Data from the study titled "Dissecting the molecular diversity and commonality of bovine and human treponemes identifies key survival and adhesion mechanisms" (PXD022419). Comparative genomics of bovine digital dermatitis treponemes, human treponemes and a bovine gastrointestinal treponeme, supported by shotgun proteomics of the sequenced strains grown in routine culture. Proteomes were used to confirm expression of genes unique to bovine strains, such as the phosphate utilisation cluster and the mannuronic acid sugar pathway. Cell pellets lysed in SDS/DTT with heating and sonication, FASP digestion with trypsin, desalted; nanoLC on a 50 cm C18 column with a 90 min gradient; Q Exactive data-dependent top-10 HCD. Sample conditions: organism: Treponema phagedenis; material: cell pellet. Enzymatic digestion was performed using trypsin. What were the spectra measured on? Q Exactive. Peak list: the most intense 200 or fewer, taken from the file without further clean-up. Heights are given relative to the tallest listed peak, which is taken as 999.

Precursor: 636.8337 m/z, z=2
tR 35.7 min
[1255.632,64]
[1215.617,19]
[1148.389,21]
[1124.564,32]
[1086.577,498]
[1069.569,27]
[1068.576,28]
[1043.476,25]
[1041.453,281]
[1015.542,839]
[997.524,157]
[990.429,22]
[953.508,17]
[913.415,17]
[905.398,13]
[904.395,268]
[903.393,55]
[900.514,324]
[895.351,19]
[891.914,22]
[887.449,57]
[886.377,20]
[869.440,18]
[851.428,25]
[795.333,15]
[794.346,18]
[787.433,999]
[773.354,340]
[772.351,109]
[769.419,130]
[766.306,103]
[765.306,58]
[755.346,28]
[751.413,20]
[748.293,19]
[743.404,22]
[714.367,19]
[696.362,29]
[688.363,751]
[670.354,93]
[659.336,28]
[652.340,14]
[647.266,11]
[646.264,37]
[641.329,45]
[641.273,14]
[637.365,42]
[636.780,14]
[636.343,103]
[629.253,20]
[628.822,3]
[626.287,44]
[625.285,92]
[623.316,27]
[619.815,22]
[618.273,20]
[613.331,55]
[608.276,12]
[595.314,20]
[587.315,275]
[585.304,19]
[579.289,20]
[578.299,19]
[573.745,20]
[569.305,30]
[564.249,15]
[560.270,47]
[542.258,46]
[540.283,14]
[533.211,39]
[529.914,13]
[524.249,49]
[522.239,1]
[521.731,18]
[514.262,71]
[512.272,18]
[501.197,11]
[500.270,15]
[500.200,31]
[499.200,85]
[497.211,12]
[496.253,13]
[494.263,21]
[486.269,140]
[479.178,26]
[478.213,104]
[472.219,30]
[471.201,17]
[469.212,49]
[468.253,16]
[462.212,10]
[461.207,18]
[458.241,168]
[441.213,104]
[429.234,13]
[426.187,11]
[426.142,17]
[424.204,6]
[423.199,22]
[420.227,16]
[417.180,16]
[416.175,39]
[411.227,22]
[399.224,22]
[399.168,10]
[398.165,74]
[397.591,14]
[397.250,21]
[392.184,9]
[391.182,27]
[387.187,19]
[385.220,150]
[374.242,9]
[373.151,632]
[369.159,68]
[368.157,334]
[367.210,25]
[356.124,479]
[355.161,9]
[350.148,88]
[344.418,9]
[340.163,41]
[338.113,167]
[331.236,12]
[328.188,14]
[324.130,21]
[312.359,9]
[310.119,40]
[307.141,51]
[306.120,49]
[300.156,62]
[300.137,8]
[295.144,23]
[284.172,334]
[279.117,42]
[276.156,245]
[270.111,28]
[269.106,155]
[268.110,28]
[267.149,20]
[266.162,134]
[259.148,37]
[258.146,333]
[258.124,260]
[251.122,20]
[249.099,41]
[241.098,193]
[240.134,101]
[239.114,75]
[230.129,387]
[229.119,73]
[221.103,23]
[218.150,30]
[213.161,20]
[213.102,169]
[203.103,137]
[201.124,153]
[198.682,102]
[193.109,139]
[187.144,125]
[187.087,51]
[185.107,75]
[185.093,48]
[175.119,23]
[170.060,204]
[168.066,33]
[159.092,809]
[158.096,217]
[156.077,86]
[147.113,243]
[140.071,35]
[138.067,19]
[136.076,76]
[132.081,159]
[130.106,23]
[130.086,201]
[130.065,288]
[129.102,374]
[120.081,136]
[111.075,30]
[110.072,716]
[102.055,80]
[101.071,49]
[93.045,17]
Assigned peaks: y1 (147.113) | y2 (284.172) | y3 (385.220) | y4 (486.269) | y5 (587.315) | y6 (688.363) | y7 (787.433) | y8 (900.514) | y9 (1015.542) | y10 (1086.577) | b2 (258.124) | b3 (373.151) | b5 (585.304) | y1-H2O (129.102) | y1-NH3 (130.086) | y2-H2O (266.162) | y3-H2O (367.210) | y4-H2O (468.253) | y5-H2O (569.305) | y6-H2O (670.354) | y7-H2O (769.419) | y9-H2O (997.524) | y10-H2O (1068.576) | a2 (230.129) | internal TT-H2O (185.093) | internal VT (201.124) | internal TT (203.103) | internal IV (213.161) | internal TH-H2O (221.103) | internal DI (229.119) | internal TH (239.114) | internal ADI (300.156) | internal DIV (328.188) | internal TTH (340.163) | internal ADIV (399.224) | internal DIVT (429.234) | internal TTTH (441.213) | imm. H (110.072) | imm. W (159.092) | imm. H+i (111.075) | y1-H2O+i (130.106)
Candidate sequences:
#1 WADIVTTTTHK, confident, 99%
Mods: none
Molecular formula: C57H89N15O18
Calculated monoisotopic mass: 1271.6510 Da
Error: +1.4 ppm
Matched intensity: 53%
Cleavages seen: 10 of 10
Measured neutral mass: 1271.653 Da
Residues whose order the peaks leave open: none
Another precursor seems to contribute: TEHMFFSDEK (2+), giving y2 (276.156) | b3 (368.157) | y3 (391.182) | y4 (478.213) | b4 (499.200) | y5 (625.285) | b5 (646.264) | y6 (772.351) | y7 (903.393)